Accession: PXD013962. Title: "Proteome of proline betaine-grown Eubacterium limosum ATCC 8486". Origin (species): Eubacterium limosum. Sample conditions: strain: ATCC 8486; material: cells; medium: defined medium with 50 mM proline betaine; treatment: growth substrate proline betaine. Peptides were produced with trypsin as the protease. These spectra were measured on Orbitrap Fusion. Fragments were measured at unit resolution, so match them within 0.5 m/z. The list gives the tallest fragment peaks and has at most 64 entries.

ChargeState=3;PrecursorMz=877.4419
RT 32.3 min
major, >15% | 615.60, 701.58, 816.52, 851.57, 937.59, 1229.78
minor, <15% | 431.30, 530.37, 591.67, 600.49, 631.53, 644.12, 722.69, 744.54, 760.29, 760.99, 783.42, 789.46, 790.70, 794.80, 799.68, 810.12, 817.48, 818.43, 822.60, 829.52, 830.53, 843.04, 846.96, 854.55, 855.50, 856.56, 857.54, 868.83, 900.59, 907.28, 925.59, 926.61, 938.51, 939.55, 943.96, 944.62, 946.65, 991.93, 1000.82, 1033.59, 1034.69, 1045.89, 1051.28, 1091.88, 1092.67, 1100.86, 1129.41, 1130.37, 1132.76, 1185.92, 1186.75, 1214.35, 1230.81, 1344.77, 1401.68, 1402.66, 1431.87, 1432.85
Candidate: KNSGGAESSPGAGVSDPVSAMITVGLGGK (0.99)
Precursor error: +0.8 ppm | Intensity explained: 38% | Measured neutral mass: 2629.304 Da | Order taken from the database: K1-S9, P10-V14, A20-M21, L26-G27, G28-K29
Fragment assignments:
| m/z | ion |
|---|---|
| 701.58 | b16^2 |
| 1229.78 | y13 |
| 615.60 | y13^2 |
| 907.28 | y20^2 |
| 1000.82 | b22^2 |
| 1033.59 | y11 |
| 631.53 | y7 |
| 799.68 | b18^2 |
| 818.43 | b9 |
| 1129.41 | b25^2 |
| 1100.86 | b24^2 |
| 1185.92 | b26^2 or y27-H2O^2 |
| 1230.81 | y13 13C |
| 431.30 | y5 |
| 1401.68 | b16 |
| 1431.87 | y15 |
| 843.04 | b19^2 |
| 1051.28 | b23^2 |
| 946.65 | y10 |
| 744.54 | y8 |
| 600.49 | b14^2 |
| 1034.69 | y11 13C |
| 530.37 | y6 |
| 1432.85 | y15 13C |
| 1214.35 | b27^2 |
| 1344.77 | y14 |
| 1402.66 | b16 13C |
| 943.96 | b21^2 |
| 1132.76 | y12 |